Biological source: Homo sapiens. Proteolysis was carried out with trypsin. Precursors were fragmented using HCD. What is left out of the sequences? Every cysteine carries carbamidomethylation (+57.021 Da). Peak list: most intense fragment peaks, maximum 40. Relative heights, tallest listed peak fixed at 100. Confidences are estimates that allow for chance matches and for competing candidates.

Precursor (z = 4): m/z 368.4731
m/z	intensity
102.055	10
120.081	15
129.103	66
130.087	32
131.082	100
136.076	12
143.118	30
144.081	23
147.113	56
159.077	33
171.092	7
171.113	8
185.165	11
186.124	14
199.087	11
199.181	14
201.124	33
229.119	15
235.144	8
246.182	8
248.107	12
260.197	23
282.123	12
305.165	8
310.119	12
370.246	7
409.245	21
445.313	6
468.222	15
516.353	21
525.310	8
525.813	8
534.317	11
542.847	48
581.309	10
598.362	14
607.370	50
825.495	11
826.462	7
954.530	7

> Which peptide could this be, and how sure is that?
SAVEAERLVAGKLK
Estimated confidence: almost certain, 99%

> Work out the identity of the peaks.
y1 147.113
y2 260.197
y4 445.313
y5 516.353
y10++ 542.847
y11++ 607.370
b2 159.077
y1-H2O 129.103
y1-NH3 130.087
y11-H2O++ 598.362
a2 131.082
internal AV-CO 143.118
internal AV 171.113
internal GK 186.124
internal VE-CO 201.124
internal VE 229.119
internal AGKL 370.246
imm(E) 102.055

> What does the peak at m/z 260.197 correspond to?
The annotation at m/z 260.197 is y2, which stands for the last 2 residues (LK), charge 1+.